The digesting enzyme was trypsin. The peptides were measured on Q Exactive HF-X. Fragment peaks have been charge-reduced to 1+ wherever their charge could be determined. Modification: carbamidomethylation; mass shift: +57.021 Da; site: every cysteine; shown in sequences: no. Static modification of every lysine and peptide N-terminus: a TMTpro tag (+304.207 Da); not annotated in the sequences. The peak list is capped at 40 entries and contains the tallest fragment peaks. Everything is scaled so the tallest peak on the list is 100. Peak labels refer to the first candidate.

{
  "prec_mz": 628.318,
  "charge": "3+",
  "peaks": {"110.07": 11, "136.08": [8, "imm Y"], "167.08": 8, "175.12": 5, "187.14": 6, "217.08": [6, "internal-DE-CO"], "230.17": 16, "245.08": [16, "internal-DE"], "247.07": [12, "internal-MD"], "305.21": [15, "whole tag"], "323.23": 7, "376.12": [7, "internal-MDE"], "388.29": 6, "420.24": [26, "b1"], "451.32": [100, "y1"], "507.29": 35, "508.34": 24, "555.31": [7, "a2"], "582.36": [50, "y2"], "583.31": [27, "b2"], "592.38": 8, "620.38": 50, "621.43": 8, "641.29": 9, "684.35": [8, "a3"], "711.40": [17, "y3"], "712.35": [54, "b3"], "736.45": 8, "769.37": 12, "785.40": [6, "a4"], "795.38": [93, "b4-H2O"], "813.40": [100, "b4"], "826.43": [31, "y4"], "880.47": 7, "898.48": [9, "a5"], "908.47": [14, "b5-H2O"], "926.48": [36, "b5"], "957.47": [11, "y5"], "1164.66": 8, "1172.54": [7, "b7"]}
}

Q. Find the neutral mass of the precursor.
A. First m/z − 1.00728, then × 3: 1881.932 Da.

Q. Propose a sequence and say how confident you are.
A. DYETLMDEMK
Certainty: firm

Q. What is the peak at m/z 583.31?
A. m/z 583.31 is due to b2, that is, the first 2 residues (DY), charge 1+.

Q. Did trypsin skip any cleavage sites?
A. The peptide contains none.